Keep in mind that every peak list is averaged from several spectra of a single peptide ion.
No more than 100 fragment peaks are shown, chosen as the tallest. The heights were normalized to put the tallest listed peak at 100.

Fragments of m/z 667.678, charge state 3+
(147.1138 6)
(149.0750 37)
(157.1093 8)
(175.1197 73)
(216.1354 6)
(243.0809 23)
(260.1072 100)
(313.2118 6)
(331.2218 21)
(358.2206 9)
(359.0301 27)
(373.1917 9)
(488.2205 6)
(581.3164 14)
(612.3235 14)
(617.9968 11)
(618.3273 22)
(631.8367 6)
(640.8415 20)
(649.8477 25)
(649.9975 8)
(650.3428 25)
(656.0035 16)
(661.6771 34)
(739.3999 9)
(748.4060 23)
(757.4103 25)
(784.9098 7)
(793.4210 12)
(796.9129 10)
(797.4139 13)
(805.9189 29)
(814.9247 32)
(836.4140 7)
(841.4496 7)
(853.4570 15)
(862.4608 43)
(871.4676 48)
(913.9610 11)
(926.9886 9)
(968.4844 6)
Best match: MQIDSKPEELDRLDRR (highly likely)
Mods: none; Monoisotopic mass: 2000.0109 Da; Explained intensity: 72%; Species: Escherichia coli; Residues whose order the peaks leave open: M1-Q2, S5-K6, P7-D11, R12-D14
Fragment assignments: y(1)-18 157.1093, y(1) 175.1197, int. SK 216.1354, b(2)-17 243.0809, b(2) 260.1072, y(2)-18 313.2118, y(2) 331.2218, y(5)^2 358.2206, b(3) 373.1917, b(4) 488.2205, y(14)^3 581.3164, y(10)-18^2 640.8415, y(10)^2 649.8477, y(10)^2+i 650.3428, precursor-18^3 661.6771, y(12)-18^2 748.4060, y(12)^2 757.4103, y(13)-18^2 805.9189, y(13)^2 814.9247, y(14)-18^2 862.4608, y(14)^2 871.4676, b(15)^2 913.9610, y(15)-17^2 926.9886

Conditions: Source organism: Escherichia coli. Tandem mass spectra were obtained by HCD.